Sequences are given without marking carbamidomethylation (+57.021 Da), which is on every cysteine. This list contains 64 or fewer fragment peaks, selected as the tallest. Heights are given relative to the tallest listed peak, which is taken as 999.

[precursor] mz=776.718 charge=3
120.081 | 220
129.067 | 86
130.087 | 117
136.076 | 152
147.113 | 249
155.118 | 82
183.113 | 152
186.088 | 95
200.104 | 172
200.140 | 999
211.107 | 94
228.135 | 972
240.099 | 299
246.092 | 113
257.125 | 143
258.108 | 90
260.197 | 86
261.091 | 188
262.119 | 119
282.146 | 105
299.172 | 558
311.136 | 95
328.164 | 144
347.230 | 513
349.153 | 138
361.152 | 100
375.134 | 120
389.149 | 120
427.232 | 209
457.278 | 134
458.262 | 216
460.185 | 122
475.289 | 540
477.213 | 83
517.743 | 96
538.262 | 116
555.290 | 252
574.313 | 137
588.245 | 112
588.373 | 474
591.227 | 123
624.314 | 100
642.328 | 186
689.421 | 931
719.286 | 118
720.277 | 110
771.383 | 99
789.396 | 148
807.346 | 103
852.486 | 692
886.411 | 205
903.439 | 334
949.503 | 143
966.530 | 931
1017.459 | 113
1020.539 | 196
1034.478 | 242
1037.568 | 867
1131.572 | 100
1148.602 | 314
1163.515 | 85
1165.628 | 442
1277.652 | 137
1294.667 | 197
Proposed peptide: NLAQQSFNMEQANYTIQSLK (confidence 99%)
Molecular formula: C100H158N28O34S
Calculated mass: 2327.1216 Da
Backbone bonds with an ion: 18 of 19
Organism: Homo sapiens
Precursor neutral mass: 2327.132 Da
Residues whose order the peaks leave open: N1-L2
Labelled peaks:
a2	200.140
b2	228.135
y8	966.530
y6	689.421
y9	1037.568
y7	852.486
b3	299.172
y4	475.289
y3	347.230
y5	588.373
y10	1165.628
b8	903.439
y10-NH3	1148.602
EQ-H2O internal	240.099
b5	555.290
y1	147.113
b9	1034.478
imm(F)	120.081
y4-NH3	458.262
b4	427.232
b8-NH3	886.411
y11	1294.667
y9-NH3	1020.539
ME internal	261.091
b6	642.328
AQ internal	200.104
imm(Y)	136.076
b7	789.396
AQQ internal	328.164
QQ internal	257.125
y8-NH3	949.503
SFN internal	349.153
y11-NH3	1277.652
y10-H2O^2+	574.313
y4-H2O	457.278
MEQA internal	460.185
MEQ internal	389.149
NME internal	375.134
FN internal	262.119
y1-NH3	130.087
b5-NH3	538.262
b9-NH3	1017.459
NM internal	246.092
b3-NH3	282.146
b6-H2O	624.314
b7-H2O	771.383
AN internal	186.088
b2-NH3	211.107
EQ internal	258.108
y2	260.197
b10	1163.515
QSFN internal	477.213

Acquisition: The biological source of the sample is Homo sapiens. Tandem mass spectra were obtained by HCD.